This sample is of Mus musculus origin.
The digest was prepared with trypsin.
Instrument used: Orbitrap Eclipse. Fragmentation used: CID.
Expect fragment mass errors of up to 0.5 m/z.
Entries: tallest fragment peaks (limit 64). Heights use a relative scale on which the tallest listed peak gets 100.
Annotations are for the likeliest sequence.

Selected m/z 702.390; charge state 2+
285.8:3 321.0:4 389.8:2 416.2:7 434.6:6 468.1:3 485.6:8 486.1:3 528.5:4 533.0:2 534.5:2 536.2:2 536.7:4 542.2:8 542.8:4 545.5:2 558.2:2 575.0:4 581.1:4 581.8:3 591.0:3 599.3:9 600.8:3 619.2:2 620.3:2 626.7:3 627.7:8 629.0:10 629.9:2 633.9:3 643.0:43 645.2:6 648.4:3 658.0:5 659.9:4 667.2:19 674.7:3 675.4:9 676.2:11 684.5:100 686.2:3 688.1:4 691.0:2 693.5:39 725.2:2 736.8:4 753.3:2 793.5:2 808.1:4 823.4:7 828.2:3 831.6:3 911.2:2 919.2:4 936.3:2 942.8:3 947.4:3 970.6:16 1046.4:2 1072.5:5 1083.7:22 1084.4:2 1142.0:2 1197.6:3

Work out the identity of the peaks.
y3 at 321.0; b5 at 970.6; b6 at 1083.7; b7 at 1197.6; y4-H2O at 416.2; y6-H2O at 676.2; precursor-H2O++ at 693.5

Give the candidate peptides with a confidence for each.
(tmtpro)-YIELFLNST [near certain, 99%]

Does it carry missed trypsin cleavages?
The peptide contains none.

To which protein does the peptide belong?
Heterogeneous nuclear ribonucleoprotein F (Hnrnpf, Q9Z2X1), residues 356 to 364 (shared; other genes: 1).